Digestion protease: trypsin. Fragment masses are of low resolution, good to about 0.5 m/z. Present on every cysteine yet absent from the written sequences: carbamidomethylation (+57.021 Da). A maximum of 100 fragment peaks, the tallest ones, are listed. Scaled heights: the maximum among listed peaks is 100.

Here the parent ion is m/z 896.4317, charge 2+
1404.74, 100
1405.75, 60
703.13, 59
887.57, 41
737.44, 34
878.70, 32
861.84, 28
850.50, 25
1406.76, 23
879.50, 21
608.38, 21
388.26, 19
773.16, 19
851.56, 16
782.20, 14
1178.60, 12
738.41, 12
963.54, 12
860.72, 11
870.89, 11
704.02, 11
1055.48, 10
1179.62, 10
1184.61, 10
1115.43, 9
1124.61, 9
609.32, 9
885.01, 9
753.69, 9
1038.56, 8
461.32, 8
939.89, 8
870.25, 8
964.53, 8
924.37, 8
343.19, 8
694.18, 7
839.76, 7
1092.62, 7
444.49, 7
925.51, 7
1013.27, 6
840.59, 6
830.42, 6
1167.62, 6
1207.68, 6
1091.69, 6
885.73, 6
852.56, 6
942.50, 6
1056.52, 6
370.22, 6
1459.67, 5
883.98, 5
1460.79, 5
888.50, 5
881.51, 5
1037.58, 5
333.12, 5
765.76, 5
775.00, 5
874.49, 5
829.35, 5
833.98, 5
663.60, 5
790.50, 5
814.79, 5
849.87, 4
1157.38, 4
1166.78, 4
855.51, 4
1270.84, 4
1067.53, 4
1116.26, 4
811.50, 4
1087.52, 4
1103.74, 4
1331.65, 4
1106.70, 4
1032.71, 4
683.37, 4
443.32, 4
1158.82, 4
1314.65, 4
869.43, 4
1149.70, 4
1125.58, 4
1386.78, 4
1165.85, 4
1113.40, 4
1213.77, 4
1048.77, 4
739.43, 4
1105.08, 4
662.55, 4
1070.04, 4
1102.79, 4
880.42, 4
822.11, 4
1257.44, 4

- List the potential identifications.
  NDGTPESQIIEFQWK [confident, 99%]

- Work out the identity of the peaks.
  1404.74 = y11 | 1405.75 = y11+i | 703.13 = y11^2 | 887.57 = precursor-H2O^2 | 737.44 = y5 | 850.50 = y6 | 608.38 = y4 | 388.26 = b4 | 773.16 = y13-H2O^2 | 851.56 = y6+i | 782.20 = y13^2 | 1178.60 = y9 | 738.41 = y5+i | 963.54 = y7 | 1055.48 = b10 | 1179.62 = y9+i | 1184.61 = b11 | 609.32 = y4+i | 753.69 = y12^2 | 1038.56 = b10-NH3 | 461.32 = y3 | 964.53 = y7+i | 924.37 = b9-H2O | 1167.62 = b11-NH3 | 1091.69 = y8 | 942.50 = b9 | 1056.52 = b10+i | 370.22 = b4-H2O | 1459.67 = b13 | 1460.79 = b13+i | 1037.58 = b10-H2O | 829.35 = b8 | 1331.65 = b12 | 683.37 = b7-H2O | 443.32 = y3-H2O | 1314.65 = b12-NH3 | 1386.78 = y11-H2O